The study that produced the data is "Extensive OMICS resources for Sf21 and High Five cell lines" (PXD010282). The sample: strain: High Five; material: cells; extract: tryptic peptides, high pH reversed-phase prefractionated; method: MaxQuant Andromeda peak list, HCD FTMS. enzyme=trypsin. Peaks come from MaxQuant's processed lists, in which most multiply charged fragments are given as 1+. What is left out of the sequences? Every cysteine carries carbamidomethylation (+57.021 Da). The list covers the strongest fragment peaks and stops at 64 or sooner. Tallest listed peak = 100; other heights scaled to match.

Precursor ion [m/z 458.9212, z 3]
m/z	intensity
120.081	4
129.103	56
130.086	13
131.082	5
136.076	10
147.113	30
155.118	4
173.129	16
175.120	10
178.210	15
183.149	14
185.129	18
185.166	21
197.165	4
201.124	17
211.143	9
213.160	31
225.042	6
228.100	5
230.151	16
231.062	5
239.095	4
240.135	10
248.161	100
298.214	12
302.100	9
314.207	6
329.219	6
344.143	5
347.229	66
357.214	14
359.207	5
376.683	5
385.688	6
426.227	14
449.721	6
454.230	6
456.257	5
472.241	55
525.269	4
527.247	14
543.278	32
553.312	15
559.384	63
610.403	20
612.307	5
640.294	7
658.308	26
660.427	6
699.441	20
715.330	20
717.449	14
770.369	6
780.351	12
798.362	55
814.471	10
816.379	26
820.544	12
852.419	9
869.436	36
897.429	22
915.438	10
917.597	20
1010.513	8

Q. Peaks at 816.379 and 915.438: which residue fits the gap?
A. That is a gap of 99.059, so it matches valine (V) (residue mass 99.068).

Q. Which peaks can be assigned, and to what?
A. 147.113: y1; 248.161: y2; 347.229: y3; 559.384: y5; 660.427: y6; 717.449: y7; 357.214: b3; 472.241: b4; 543.278: b5; 658.308: b6; 715.330: b7; 816.379: b8; 915.438: b9; 129.103: y1-H2O; 130.086: y1-NH3; 230.151: y2-H2O; 699.441: y7-H2O; 814.471: y8-H2O; 454.230: b4-H2O; 525.269: b5-H2O; 640.294: b6-H2O; 798.362: b8-H2O; 897.429: b9-H2O; 1010.513: b10-H2O; 329.219: a3; 173.129: internal-TV-CO; 185.166: internal-VL-CO; 201.124: internal-TV; 213.160: internal-VL; 231.062: internal-DD; 302.100: internal-DDA; 314.207: internal-TVL; 344.143: internal-LDD

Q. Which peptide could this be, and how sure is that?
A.
  KLDDAN[Deamidated]GTVLVTK - secure

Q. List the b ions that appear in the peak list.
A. b3, b4, b5, b6, b7, b8 and b9.

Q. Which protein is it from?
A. Protein 4.1 homolog isoform X1 (LOC113494423, A0A7E5VJS5, Trichoplusia ni), residues 672 to 684.

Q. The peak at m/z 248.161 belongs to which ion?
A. m/z 248.161 is y2: the last 2 residues (TK), charge 1+.

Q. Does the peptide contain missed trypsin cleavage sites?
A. 1; cleavage was missed after K1.